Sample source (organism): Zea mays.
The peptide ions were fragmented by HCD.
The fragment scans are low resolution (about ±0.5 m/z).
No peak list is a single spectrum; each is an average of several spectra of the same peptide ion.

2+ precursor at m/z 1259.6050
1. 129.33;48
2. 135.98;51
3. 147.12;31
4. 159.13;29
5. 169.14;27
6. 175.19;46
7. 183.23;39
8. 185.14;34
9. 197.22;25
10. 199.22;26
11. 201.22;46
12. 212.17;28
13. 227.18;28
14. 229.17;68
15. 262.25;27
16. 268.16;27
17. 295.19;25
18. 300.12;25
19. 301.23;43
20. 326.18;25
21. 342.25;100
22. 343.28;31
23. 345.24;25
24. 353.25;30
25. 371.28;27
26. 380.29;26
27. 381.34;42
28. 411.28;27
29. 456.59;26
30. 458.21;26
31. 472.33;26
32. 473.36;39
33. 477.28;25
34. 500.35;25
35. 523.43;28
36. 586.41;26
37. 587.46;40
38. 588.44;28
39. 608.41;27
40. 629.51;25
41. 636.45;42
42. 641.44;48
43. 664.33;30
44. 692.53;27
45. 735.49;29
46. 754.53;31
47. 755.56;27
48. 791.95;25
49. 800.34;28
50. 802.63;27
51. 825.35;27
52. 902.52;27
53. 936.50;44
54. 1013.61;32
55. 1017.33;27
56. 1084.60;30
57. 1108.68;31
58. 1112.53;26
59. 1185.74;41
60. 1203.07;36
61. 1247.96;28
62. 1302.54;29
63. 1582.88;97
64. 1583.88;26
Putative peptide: DIIMYVNSPGGSVTAGMAIFDTMK
Confidence in the match: high
Elemental formula: C110H176N26O35S3 | Explained intensity: 40% | Backbone bonds with an ion: 12 of 23
Assignments: 135.98 Y immonium | 147.12 y1 | 201.22 a2 | 212.17 b2-NH3 | 229.17 b2 | 342.25 b3 | 473.36 b4 | 477.28 y4-NH3 | 608.41 a5 | 636.45 b5 | 641.44 y5 | 735.49 b6 | 754.53 y6 | 791.95 y16²⁺ | 936.50 b8 | 1013.61 y9 | 1084.60 y10 | 1185.74 y11 | 1582.88 y16 | 1583.88 y16 iso1